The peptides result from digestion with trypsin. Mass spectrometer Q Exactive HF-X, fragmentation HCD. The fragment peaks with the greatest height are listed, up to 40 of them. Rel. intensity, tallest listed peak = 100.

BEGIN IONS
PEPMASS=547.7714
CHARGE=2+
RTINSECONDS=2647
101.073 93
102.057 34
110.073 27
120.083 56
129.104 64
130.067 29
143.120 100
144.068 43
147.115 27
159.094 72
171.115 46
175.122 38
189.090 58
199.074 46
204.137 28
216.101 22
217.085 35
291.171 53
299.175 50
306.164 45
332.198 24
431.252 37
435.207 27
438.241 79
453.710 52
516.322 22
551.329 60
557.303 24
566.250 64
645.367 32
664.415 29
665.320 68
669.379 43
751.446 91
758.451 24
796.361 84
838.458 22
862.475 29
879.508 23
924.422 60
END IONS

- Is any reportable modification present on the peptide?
  No, nothing to report.

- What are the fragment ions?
  175.122	y1 +R
306.164	y2 +M
435.207	y3 +E
566.250	y4 +M
665.320	y5 +V
796.361	y6 +M
924.422	y7 +Q
171.115	b2 +AV
299.175	b3 +Q
453.710	y7-H2O++
143.120	a2
101.073	Q immonium
102.057	E immonium

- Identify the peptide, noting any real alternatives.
  AVQMVMEMR
Reliability: confident

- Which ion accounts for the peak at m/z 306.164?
  The ion observed at m/z 306.164 is y2. It represents the last 2 residues (MR), charge 1+.

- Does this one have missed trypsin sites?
  Missed cleavages: none.

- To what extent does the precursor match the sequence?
  Taking 547.7614 as the calculated m/z, the error equals +18.3 ppm.

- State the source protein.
  Teichoic acid D-alanyltransferase (dltB, A0A1D2LER8, Brochothrix thermosphacta), residues 124 to 132.